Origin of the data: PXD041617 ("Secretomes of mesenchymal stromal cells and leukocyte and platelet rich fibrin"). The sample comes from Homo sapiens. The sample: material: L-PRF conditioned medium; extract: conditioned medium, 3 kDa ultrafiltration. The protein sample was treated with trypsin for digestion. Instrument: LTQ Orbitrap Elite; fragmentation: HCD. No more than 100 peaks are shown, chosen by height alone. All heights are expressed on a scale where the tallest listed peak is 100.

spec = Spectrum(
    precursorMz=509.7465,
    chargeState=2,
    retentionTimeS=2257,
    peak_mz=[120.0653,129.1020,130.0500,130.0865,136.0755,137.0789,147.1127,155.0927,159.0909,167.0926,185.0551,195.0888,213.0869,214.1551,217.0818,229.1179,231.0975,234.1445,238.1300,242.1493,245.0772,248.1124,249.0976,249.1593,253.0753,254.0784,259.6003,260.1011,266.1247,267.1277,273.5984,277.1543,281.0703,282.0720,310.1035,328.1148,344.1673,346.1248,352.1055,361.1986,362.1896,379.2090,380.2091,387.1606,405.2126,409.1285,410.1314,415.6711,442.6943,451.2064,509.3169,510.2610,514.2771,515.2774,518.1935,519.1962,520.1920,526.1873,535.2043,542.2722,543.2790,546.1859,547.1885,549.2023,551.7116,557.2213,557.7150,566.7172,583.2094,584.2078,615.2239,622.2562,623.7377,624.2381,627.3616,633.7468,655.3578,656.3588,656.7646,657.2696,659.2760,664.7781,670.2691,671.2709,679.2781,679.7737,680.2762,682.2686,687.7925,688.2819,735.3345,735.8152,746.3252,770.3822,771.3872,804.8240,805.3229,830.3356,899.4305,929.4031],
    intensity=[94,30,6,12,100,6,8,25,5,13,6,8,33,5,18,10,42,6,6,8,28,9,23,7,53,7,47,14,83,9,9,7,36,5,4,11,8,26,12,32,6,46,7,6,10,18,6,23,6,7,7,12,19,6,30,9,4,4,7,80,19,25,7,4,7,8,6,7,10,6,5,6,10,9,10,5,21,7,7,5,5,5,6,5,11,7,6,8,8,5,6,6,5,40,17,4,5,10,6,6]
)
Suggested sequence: HQLYIDET - confident, 98%
Modifications: none
Theoretical neutral mass: 1017.4767 Da
Mass error: +1.7 ppm
Bond coverage: 6 of 7
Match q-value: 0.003
Organism: Homo sapiens
Residues the ladder does not order: H1-Q2
Peak identities: 136.0755 is immonium Y | 120.0653 is y1 | 266.1247 is b2 | 542.2722 is b4 | 379.2090 is b3 | 231.0975 is y2-H2O | 770.3822 is b6 | 361.1986 is b3-H2O | 245.0772 is DE internal | 346.1248 is y3-H2O | 249.0976 is b2-NH3 | 655.3578 is b5 | 514.2771 is a4 | 543.2790 is b4 13C | 217.0818 is DE-CO internal | 771.3872 is b6 13C | 229.1179 is ID internal | 405.2126 is QLY internal | 627.3616 is a5 | 267.1277 is b2 13C | 248.1124 is b2-H2O | 242.1493 is QL internal | 380.2091 is b3 13C | 656.3588 is b5 13C | 277.1543 is LY internal | 249.1593 is LY-CO internal | 238.1300 is a2 | 899.4305 is b7 | 137.0789 is immonium Y 13C | 515.2774 is a4 13C | 214.1551 is QL-CO internal